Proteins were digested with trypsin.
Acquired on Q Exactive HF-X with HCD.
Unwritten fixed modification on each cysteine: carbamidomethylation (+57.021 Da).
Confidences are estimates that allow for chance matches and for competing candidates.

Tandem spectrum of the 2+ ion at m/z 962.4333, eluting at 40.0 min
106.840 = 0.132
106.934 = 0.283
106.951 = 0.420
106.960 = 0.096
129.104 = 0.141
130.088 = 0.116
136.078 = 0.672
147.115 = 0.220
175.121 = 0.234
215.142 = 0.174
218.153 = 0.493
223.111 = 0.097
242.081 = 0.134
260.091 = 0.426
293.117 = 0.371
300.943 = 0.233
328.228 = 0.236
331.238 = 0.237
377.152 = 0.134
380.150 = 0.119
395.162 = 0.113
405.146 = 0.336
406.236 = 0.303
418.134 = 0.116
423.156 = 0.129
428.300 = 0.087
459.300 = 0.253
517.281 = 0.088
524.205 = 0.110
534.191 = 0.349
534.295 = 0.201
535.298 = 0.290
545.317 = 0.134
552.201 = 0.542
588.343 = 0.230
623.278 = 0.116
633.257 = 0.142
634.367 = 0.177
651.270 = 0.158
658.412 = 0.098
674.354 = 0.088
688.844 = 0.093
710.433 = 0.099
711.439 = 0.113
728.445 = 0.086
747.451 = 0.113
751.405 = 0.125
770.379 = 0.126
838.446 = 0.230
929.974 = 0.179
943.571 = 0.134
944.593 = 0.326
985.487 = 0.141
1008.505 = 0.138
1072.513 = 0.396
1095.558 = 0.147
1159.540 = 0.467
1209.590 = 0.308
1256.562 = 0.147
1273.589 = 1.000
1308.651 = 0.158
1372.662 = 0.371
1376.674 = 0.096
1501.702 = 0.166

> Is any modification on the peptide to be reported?
Modified: yes (oxidation on M10).

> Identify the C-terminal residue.
That is lysine (K).

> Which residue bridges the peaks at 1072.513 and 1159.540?
The separation is 87.027, consistent with serine (S) at residue mass 87.032.

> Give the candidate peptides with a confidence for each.
DGSYEVNSSM(+15.99)SYEQIAK [0.99]

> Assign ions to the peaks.
129.104 is y_1-H2O+; 130.088 is y_1-NH3+; 136.078 is imm Y; 147.115 is y_1+; 218.153 is y_2+; 242.081 is b_3-H2O+; 260.091 is b_3+; 293.117 is int. YE; 331.238 is y_3+; 380.150 is int. SYE; 395.162 is a_4+; 405.146 is b_4-H2O+; 423.156 is b_4+; 459.300 is y_4+; 524.205 is a_5+; 534.191 is b_5-H2O+; 552.201 is b_5+; 588.343 is y_5+; 623.278 is a_6+; 633.257 is b_6-H2O+; 651.270 is b_6+; 751.405 is y_6+; 838.446 is y_7+; 985.487 is y_8+; 1072.513 is y_9+; 1159.540 is y_10+; 1209.590 is y_11-CH4SO+; 1256.562 is y_11-NH3+; 1273.589 is y_11+; 1308.651 is y_12-CH4SO+; 1372.662 is y_12+; 1501.702 is y_13+

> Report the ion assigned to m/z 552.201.
The ion b_5+ accounts for m/z 552.201: the first 5 residues (DGSYE), charge 1+.